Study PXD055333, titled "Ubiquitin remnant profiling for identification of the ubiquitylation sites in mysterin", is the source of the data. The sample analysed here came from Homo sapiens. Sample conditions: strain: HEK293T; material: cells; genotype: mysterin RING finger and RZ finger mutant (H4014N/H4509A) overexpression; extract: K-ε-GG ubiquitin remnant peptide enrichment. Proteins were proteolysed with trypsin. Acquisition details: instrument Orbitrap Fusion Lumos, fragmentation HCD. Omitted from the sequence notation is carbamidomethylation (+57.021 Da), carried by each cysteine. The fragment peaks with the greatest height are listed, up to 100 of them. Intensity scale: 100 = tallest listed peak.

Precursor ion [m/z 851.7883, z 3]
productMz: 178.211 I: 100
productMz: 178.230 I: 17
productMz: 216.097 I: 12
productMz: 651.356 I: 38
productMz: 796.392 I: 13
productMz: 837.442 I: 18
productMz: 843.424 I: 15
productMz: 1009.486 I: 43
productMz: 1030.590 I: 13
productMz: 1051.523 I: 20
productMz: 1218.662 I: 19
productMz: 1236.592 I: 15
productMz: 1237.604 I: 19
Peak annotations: 651.36 is y5, 837.44 is y6 +W, 1009.49 is y8 +GD, 1236.59 is y10 +NL, 1218.66 is b10, 1237.60 is y10 isotope
Match: KVLLPDLEFYVNLGDWPLEHR (confidence 90%)
Modified residues: none | Chemical formula: C121H181N29O32 | Calculated mass: 2552.3427 Da | Backbone bonds with an ion: 5 of 20 | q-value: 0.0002 | Protein match: Protein O-glucosyltransferase 3 (POGLUT3, Q7Z4H8) | Position in protein: 228-248